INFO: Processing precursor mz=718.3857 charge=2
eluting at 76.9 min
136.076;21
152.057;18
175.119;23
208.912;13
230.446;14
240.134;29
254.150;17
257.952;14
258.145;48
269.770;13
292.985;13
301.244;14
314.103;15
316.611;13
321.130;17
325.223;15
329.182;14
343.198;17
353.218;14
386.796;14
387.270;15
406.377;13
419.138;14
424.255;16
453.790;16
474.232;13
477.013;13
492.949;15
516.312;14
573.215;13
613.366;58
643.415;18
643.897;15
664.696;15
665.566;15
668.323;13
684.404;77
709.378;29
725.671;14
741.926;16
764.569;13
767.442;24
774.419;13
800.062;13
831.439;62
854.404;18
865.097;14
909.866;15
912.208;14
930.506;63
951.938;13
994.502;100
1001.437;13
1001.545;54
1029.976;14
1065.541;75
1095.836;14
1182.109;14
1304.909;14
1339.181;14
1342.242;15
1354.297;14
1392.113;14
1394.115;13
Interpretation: VGTLAYM[+15.9949]APEVIR - 99%
PTMs: oxidation on M7; Molecular formula: C64H106N16O19S; Calculated monoisotopic mass: 1434.7541 Da; Share of listed intensity explained: 53%; Bonds covered: 9 of 12; Precursor neutral mass: 1434.757 Da; Order taken from the database: V1-T3, V11-I12
Peak labels:
m/z 136.076: imm Y
m/z 175.119: y1
m/z 240.134: b3-H2O
m/z 258.145: b3
m/z 343.198: int GTLA
m/z 353.218: b4-H2O
m/z 387.270: y3
m/z 424.255: b5-H2O
m/z 516.312: y4
m/z 613.366: y5
m/z 684.404: y6
m/z 709.378: precursor-H2O^2
m/z 767.442: y7-CH4SO
m/z 831.439: y7
m/z 930.506: y8-CH4SO
m/z 994.502: y8
m/z 1001.545: y9-CH4SO
m/z 1065.541: y9

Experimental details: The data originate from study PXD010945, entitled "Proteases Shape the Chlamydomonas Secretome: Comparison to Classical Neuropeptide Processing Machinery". Organism: Chlamydomonas reinhardtii. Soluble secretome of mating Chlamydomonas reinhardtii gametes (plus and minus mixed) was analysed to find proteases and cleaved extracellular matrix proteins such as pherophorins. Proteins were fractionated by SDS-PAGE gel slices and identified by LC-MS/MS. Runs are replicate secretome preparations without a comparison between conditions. Conditions of this sample: material: soluble secretome of mating gametes; extract: SDS-PAGE gel slice, tryptic digest. Enzyme used for proteolysis: trypsin. The instrument used was Orbitrap Fusion.